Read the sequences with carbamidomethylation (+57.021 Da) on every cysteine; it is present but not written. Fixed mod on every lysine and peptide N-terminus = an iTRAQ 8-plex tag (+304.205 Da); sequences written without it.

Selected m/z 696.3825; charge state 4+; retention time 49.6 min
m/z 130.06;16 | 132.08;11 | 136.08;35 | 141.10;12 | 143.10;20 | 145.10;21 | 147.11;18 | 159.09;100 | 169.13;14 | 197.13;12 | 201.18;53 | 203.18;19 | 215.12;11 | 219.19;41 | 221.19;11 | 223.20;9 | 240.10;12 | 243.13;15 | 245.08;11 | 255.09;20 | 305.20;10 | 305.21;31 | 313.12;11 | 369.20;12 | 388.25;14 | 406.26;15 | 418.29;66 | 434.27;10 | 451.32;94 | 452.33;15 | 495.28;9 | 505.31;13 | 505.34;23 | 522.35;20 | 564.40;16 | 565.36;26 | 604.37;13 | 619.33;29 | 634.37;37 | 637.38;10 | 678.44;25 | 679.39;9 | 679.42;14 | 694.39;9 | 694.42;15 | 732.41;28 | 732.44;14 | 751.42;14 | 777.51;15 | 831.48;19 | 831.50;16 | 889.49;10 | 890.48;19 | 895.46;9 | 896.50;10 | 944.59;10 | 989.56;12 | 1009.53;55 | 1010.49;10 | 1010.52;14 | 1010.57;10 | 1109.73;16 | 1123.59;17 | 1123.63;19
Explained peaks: 305.21 = tag ion, 406.26 = b1, 451.32 = y1, 505.34 = b2, 522.35 = y2, 634.37 = b3, 637.38 = y3, 694.42 = y4, 890.48 = b5, 989.56 = b6
Hits:
* TVEQQVLESNPVLEAFGN(+0.98)AK - 65%
* TVEQQVLESNPVLEAFGNAK as its M+1 isotope - 15%
* TVEQQVLESN(+0.98)PVLEAFGNAK - 5%
Precursor neutral mass: 2781.501 Da

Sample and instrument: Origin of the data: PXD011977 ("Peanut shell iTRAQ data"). Species: Arachis hypogaea. Conditions of this sample: run type: fraction series; material: shell; extract: high-pH reversed-phase peptide fraction; itraq channels: mixed treatment conditions. The peptides come from proteins digested with trypsin. Data acquired on TripleTOF 5600.